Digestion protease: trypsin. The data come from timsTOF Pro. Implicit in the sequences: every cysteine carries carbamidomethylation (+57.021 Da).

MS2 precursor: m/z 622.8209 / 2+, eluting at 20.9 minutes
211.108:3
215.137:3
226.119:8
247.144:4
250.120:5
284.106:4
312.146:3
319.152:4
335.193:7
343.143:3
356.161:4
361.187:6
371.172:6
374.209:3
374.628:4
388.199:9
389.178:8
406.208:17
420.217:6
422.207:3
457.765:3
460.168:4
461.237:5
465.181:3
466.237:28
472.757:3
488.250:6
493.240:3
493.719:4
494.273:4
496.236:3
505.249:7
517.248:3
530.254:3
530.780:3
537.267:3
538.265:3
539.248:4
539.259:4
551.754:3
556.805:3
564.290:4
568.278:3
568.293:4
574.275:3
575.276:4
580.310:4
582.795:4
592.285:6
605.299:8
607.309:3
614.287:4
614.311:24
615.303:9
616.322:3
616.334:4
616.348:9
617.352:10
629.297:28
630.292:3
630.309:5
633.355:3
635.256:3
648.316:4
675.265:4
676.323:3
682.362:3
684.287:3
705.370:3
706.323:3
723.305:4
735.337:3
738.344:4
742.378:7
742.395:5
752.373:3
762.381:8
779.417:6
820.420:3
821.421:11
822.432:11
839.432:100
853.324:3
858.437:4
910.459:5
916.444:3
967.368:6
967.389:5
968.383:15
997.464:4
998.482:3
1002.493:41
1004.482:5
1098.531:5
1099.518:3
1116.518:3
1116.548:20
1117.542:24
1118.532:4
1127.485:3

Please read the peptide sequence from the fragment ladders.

Precursor m/z 622.8209, charge 2+, neutral mass 1243.627 Da.

y ions read from the C-terminal end; the starting point is water plus a proton (19.018):
y? 335.193: +316.175 = a gap, left open
y? 466.237: +131.044 = M
y? 629.297: +163.060 = Y
y? 742.378: +113.081 = L/I
y? 839.432: +97.054 = P
y? 1002.493: +163.061 = Y
y? 1116.548: +114.055 = N
Remaining mass between the last y ion and MH+: 128.09 = K

Here is the b series, read from the N-terminus and starting from a proton (1.007):
b? 406.208: +405.201 = a gap, left open
b? 616.348: +210.140 = a gap that fits L/I + P (order open)
b? 779.417: +163.069 = Y
b? 910.459: +131.042 = M
b? 1098.531: +188.072 = a gap that fits G + M, or S + T (order open)
From the last b ion to the whole peptide (MH+, less water): 128.09 = K

So far the sequence reads KNYPLYM[gap 188.072]K, with masses in place of the unread parts. L stands for leucine or isoleucine, which have the same mass.

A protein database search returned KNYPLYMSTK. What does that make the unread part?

188.072 = ST (calculated 188.080)
Total: 1243.627 Da calculated, 1243.627 Da from the precursor.

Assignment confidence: 99%
Explained peaks: 335.193 (y3); 466.237 (y4); 629.297 (y5); 742.378 (y6); 839.432 (y7); 420.217 (y7^2); 1002.493 (y8); 1116.548 (y9); 406.208 (b3); 616.348 (b5); 779.417 (b6); 910.459 (b7); 997.464 (b8); 1098.531 (b9); 821.421 (y7-H2O); 493.240 (y8-NH3^2); 1099.518 (y9-NH3); 226.119 (b2-NH3); 388.199 (b3-H2O); 389.178 (b3-NH3); 762.381 (b6-NH3); 614.311 (p-NH3^2); 374.209 (internal YPL); 488.250 (internal NYPL); 505.249 (internal PLYM); 537.267 (internal YPLY); 822.432 (y7-H2O M+1); 1117.542 (y9 M+1)